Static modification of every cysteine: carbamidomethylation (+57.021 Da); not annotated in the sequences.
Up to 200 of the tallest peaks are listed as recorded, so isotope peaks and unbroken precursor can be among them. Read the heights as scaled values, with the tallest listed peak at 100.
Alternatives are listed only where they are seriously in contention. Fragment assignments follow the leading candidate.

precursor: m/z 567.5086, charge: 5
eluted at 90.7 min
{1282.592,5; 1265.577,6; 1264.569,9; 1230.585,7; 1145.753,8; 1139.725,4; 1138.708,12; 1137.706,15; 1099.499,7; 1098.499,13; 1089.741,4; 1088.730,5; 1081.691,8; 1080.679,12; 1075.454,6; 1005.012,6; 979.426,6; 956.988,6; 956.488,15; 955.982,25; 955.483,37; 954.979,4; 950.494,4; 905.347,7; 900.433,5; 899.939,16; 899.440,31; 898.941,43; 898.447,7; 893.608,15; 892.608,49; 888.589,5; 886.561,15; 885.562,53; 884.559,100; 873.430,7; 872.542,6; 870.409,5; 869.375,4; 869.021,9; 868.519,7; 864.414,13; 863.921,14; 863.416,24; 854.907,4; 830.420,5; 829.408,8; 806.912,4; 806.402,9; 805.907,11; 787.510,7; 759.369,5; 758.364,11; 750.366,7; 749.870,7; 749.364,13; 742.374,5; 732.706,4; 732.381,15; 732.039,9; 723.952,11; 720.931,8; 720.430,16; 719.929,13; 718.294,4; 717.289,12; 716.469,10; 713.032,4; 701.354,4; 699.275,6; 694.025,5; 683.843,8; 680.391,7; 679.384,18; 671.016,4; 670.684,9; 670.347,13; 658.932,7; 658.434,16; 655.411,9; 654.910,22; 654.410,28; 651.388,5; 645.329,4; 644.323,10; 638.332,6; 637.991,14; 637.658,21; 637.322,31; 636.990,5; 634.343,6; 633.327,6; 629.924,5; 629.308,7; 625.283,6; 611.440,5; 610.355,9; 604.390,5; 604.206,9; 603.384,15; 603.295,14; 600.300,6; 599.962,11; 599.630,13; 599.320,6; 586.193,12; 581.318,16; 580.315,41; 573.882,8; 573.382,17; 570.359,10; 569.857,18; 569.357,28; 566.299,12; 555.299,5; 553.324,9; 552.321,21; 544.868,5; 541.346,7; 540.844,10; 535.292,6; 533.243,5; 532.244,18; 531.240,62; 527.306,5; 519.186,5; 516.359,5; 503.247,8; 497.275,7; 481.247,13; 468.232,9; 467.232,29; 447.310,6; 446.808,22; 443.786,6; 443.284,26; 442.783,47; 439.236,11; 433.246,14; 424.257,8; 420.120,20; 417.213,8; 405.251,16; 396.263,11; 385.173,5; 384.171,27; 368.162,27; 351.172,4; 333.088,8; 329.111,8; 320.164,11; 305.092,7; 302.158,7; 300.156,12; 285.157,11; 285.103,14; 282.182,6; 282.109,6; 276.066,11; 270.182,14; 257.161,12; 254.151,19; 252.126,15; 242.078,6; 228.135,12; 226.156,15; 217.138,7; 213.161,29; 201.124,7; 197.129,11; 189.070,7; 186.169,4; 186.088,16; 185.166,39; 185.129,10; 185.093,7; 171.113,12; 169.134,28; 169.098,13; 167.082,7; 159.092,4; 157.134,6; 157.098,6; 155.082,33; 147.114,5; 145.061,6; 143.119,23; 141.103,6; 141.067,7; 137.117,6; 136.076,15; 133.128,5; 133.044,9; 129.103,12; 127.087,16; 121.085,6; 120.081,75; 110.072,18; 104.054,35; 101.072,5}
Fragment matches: 147.114 y(1) +K, 603.384 y(6), 716.469 y(7) +I, 787.510 y(8) +A, 884.559 y(9) +P, 442.783 y(9) 2+, 1080.679 y(11) +PV, 540.844 y(11) 2+, 1137.706 y(12) +G, 569.357 y(12) 2+, 654.410 y(14) 2+ +GI, 719.929 y(15) 2+ +M, 868.519 y(18) 2+ +PSI, 213.161 b(2) +IV, 270.182 b(3) +G, 433.246 b(4) +Y, 580.315 b(5) +F, 679.384 b(6) +V, 1098.499 b(10), 1282.592 b(12) +PS, 129.103 y(1)-H2O, 1264.569 b(12)-H2O, 185.166 a(2), 405.251 a(4), 552.321 a(5), 651.388 a(6), 228.135 int. GIG, 254.151 int. GPV, 282.182 int. PAI, 305.092 int. SGC, 320.164 int. VGY, 333.088 int. GCD, 368.162 int. GYF, 420.120 int. SGCD, 467.232 int. VGYF, 497.275 int. PAISGA, 599.320 int. PSIMGI, 104.054 Imm-M, 120.081 Imm-F, 133.044 Imm-C(cam), 136.076 Imm-Y, 121.085 Imm-F iso1, 186.169 a(2) iso1, 443.284 y(9) 2+ iso1, 443.786 y(9) 2+ iso2, 468.232 int. VGYF iso1, 541.346 y(11) 2+ iso1, 553.324 a(5) iso1, 569.857 y(12) 2+ iso1, 570.359 y(12) 2+ iso2, 581.318 b(5) iso1, 604.390 y(6) iso1, 654.910 y(14) 2+ iso1, 655.411 y(14) 2+ iso2, 680.391 b(6) iso1, 720.430 y(15) 2+ iso1, 720.931 y(15) 2+ iso2, 869.021 y(18) 2+ iso1, 885.562 y(9) iso1, 886.561 y(9) iso2, 1081.691 y(11) iso1, 1099.499 b(10) iso1, 1138.708 y(12) iso1, 1265.577 b(12)-H2O iso1
Assignment: IVGYFVSGCDPSIMGIGPVPAISGALKK
Estimated probability: 99%
Mods: only the fixed ones | Precursor mass error: +5.2 ppm | Backbone bonds with an ion: 16 of 27 | Taxon: Homo sapiens | Stretches of unproven order: I1-V2, S7-D10, P11-S12, G15-I16, P18-V19, S23-K27

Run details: Source organism: Homo sapiens. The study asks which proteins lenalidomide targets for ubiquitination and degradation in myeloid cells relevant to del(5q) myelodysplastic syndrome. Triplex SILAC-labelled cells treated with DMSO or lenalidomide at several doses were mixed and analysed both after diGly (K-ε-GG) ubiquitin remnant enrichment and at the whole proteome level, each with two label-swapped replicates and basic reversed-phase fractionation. Recorded for this sample: extract: whole proteome; method: triplex SILAC (light/medium/heavy), basic reversed-phase fractionation, Q Exactive; silac mix: light DMSO, medium lenalidomide 1 uM, heavy lenalidomide 10 uM; fraction: 13. Digested with trypsin. How were the ions fragmented? By HCD.